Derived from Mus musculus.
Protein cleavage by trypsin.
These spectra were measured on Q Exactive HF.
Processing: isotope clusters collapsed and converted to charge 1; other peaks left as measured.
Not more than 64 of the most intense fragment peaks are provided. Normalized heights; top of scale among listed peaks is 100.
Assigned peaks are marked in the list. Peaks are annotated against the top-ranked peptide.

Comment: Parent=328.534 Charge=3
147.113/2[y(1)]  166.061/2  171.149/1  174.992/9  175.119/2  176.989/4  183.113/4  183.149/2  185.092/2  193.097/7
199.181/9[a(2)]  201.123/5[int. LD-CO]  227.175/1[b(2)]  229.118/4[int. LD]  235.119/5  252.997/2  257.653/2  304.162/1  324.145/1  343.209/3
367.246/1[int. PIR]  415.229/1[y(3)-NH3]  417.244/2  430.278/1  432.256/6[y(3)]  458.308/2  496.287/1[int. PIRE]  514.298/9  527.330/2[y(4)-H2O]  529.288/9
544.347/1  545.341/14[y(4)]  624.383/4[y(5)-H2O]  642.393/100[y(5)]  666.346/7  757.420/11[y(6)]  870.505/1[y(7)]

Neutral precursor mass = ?
From (m/z − 1.00728) × 3 we get 982.580 Da.

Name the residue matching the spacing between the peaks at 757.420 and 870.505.
It works out to 113.085, which fits leucine or isoleucine (L/I) (residue mass 113.084).

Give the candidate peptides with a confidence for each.
LLDPIREK (confident)

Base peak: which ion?
m/z 642.393 is y(5): the last 5 residues (PIREK), charge 1+.

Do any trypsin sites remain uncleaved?
The peptide has 1, after R6.

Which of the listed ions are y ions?
y1, y3, y4, y5, y6 and y7.